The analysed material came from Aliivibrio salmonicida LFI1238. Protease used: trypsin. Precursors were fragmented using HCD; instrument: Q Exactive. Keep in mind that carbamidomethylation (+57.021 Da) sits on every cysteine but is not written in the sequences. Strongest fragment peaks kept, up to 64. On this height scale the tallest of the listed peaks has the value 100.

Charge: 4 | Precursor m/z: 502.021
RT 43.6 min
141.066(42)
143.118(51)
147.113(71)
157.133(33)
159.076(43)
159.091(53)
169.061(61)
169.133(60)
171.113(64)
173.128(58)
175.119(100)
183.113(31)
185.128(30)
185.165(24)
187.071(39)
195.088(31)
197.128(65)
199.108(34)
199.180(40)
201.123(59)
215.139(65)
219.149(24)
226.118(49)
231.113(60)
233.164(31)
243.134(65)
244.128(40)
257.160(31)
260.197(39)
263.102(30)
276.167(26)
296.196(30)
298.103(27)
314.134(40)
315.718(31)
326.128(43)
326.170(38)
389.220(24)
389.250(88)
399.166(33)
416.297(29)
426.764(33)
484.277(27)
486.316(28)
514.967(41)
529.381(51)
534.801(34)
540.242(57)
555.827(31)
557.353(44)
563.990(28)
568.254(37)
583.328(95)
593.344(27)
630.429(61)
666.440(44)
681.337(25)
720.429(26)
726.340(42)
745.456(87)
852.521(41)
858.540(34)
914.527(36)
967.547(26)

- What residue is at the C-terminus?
  Arginine, i.e. R.

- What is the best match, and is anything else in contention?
  EGEFDADKAALIDKLLTR 99%

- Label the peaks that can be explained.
  159.076,a2
169.061,b2-H2O
175.119,y1
187.071,b2
276.167,y2
298.103,b3-H2O
315.718,y5 2+
389.250,y3
486.316,y8 2+
514.967,y14 3+
557.353,y10 2+
563.990,y15 3+
630.429,y5
745.456,y6
858.540,y7

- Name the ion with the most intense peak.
  You are looking at y1 at m/z 175.119, which corresponds to the last residue (R), charge 1+.

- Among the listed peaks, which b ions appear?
  b2.